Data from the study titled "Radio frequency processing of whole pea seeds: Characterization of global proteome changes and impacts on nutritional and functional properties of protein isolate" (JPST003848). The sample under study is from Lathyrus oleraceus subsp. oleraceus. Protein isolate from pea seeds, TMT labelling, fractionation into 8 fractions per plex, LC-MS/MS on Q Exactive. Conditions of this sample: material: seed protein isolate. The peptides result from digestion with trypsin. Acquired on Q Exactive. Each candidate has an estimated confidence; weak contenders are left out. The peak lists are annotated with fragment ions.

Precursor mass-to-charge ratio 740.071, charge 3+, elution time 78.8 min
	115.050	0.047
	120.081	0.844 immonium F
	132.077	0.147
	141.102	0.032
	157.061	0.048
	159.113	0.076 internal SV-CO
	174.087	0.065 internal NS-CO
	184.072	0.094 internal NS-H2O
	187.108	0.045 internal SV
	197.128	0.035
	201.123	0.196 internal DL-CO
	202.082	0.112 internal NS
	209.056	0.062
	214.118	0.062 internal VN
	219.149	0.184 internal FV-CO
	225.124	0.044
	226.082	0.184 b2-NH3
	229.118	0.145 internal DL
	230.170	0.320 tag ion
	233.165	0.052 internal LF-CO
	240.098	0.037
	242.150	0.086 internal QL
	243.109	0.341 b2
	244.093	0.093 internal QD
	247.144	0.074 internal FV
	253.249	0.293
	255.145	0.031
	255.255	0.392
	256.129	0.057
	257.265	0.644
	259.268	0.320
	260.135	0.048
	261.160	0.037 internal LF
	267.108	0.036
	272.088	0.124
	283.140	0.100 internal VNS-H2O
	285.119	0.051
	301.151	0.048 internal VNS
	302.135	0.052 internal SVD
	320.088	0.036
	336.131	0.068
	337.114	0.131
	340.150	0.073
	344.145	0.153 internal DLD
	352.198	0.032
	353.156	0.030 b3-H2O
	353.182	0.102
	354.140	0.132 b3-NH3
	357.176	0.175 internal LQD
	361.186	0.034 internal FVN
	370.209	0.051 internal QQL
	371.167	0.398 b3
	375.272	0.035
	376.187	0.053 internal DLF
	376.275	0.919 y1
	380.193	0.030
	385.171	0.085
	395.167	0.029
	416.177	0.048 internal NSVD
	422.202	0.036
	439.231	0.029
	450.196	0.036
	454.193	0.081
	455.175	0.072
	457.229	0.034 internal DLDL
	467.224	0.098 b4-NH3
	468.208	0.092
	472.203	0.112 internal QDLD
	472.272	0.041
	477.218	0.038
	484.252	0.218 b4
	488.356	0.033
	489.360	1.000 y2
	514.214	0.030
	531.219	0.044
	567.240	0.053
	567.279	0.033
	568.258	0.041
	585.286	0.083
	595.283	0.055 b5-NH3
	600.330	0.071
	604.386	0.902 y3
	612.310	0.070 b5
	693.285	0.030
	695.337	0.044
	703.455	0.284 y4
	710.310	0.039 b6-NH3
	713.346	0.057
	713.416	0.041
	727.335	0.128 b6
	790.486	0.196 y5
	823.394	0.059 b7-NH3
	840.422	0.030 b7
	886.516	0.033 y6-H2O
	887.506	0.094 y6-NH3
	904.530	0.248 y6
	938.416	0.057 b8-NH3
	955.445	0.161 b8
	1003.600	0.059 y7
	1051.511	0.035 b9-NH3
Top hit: NQQLQDLDLFVNSVDLK(tmt) - 0.50; or NQQLQDLDIFVNSVDIK(tmt) - 0.50
Mass alone cannot separate the I and L versions.
Neutral mass: 2217.191 Da